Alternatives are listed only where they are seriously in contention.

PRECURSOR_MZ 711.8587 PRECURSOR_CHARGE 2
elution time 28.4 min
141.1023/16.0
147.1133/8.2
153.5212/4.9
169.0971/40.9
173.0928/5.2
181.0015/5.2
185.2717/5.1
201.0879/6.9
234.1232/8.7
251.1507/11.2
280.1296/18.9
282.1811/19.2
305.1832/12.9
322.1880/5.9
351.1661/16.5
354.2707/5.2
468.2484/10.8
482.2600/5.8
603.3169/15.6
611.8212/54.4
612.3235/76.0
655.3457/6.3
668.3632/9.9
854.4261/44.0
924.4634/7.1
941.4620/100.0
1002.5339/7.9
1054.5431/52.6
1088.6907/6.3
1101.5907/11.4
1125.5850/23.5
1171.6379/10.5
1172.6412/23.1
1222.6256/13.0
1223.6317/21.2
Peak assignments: 147.1133 -> y1, 305.1832 -> y3, 468.2484 -> y4, 668.3632 -> y6, 854.4261 -> y8, 941.4620 -> y9, 1054.5431 -> y10, 1125.5850 -> y11, 1222.6256 -> y12, 611.8212 -> y12^2, 201.0879 -> b2, 482.2600 -> b5, 280.1296 -> b3-H2O, 351.1661 -> b4-H2O, 173.0928 -> a2, 141.1023 -> int AP-CO, 169.0971 -> int AP, 282.1811 -> int PAL, 612.3235 -> y12^2 isotope
Candidates, best first:
- Q(+0.98)APALSGQ(+0.98)SLYSAK - 98%
Molecular formula: C62H99N15O23 | Calculated monoisotopic mass: 1421.7038 Da | Precursor mass error: -0.7 ppm | Explained intensity: 77% | Cleavages seen: 9 of 13 | Neutral mass: 1421.703 Da

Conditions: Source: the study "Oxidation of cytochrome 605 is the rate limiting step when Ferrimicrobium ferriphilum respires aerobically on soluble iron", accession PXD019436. The sample is from Ferrimicrobium acidiphilum DSM 19497. Conditions of this sample: strain: DSM 19497; material: cells. Protein digestion was performed with trypsin. MS2 spectra: HCD, acquired on Orbitrap Fusion.